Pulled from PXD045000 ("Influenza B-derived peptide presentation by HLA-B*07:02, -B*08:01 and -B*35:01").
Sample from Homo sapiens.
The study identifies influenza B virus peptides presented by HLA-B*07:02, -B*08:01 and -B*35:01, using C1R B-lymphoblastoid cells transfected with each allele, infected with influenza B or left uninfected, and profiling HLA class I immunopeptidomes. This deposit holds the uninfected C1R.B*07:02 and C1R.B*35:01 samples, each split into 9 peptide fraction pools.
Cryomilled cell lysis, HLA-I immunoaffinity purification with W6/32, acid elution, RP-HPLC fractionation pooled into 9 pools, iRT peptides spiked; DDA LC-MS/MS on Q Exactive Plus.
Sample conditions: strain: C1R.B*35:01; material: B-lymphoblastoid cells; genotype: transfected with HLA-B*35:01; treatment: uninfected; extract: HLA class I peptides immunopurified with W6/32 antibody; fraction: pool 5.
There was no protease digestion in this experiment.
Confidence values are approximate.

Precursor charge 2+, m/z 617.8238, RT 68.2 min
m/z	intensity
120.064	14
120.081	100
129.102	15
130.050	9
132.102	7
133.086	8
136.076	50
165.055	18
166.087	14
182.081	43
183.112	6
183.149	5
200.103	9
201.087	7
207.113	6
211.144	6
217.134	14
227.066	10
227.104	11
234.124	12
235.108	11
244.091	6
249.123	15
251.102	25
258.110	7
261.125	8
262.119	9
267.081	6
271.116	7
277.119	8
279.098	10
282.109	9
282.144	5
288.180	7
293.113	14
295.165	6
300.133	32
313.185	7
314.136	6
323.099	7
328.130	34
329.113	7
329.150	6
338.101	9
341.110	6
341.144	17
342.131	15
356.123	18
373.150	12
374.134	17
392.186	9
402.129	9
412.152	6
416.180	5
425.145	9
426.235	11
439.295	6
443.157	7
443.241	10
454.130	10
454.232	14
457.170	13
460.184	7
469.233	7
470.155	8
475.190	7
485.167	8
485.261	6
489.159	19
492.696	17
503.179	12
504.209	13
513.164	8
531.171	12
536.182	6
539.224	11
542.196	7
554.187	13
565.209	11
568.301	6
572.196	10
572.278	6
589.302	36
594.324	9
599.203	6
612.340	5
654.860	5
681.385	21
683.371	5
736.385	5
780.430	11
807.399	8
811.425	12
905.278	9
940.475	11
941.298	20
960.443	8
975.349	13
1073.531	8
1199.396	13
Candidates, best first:
- EAVAQLAQELY	fairly confident, 90%
PTMs: none
Elemental formula: C55H87N13O19
Calculated mass: 1233.6241 Da
Error: +7.2 ppm
Intensity explained: 13%
Neutral mass: 1233.633 Da
Order taken from the database: E1-A2, V3-Q5
Ion assignments: 136.076 is Y immonium | 182.081 is y1 | 811.425 is b8 | 940.475 is b9 | 594.324 is b6-H2O | 201.087 is b2 | 295.165 is y2 | 612.340 is b6 | 282.144 is b3-H2O | 736.385 is y6 | 683.371 is b7